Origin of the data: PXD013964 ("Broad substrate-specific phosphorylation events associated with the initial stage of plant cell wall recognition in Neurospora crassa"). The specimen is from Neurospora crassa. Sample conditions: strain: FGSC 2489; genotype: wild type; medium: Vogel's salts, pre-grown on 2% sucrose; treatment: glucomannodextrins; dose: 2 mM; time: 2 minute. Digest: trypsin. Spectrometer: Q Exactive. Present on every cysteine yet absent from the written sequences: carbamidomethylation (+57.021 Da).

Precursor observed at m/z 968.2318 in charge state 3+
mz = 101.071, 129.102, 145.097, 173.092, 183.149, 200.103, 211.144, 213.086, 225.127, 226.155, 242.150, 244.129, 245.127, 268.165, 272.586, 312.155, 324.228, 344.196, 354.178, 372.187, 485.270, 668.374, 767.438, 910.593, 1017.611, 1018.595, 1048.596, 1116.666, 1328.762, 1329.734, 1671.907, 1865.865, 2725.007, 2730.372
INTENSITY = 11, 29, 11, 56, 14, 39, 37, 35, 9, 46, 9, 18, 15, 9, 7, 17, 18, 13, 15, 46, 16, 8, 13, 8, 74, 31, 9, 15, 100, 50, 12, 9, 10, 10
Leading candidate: TAAQLPLIPKPTPFVPDVPTFLTLIGR
Reliability: 0.90
Other candidates: none close
PTMs: none
Share of listed intensity explained: 75%
Bonds covered: 7 of 26
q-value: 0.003
Precursor neutral mass: 2901.674 Da
Order not fixed by the main ion series: T1-A2, P6-V15, P16-D17, P19-R27
Explained peaks:
mz,ion
101.071,imm Q
145.097,a2
173.092,b2
183.149,int LP-CO
200.103,int AQ
211.144,int LP
213.086,int PD
226.155,int PK
242.150,int QL
244.129,b3
245.127,int PF
312.155,int VPD
324.228,int LPL
344.196,int PFV
354.178,b4-H2O
372.187,b4
485.270,b5
668.374,int PKPTPF
1017.611,y9
1116.666,y10
1328.762,y12